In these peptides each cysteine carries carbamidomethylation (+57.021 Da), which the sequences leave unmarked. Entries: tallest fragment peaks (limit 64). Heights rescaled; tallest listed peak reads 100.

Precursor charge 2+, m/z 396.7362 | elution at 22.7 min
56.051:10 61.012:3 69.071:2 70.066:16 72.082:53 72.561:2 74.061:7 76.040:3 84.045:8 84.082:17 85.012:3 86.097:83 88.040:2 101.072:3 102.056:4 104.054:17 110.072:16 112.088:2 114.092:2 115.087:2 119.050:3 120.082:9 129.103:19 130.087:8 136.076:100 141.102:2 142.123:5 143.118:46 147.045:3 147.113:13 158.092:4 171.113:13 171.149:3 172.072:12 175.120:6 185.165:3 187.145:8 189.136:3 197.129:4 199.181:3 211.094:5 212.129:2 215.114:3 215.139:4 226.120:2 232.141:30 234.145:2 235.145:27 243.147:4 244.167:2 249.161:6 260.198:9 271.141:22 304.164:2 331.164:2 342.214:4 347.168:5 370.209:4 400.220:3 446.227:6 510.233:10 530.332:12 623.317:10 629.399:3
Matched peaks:
  147.113 y1
  260.198 y2
  530.332 y5
  629.399 y6
  129.103 y1-H2O
  130.087 y1-NH3
  235.145 a2
  172.072 int. GN
  271.141 int. VGN
  370.209 int. VGNV
  72.082 imm(V)
  84.082 imm(K-NH3)
  86.097 imm(L/I)
  136.076 imm(Y)
Rank 1: YVGNVIK
Certainty: probable, 85%
Formula: C37H61N9O10; Calculated monoisotopic mass: 791.4541 Da; Explained intensity: 54%; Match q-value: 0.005; Precursor neutral mass: 791.458 Da; Residues the ladder does not order: G3-V5

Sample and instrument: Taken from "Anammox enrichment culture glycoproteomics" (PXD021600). The study covers Candidatus Kuenenia stuttgartensis and Candidatus Brocadia sapporoensis. enzyme=trypsin. Mass spectrometer Q Exactive, fragmentation HCD.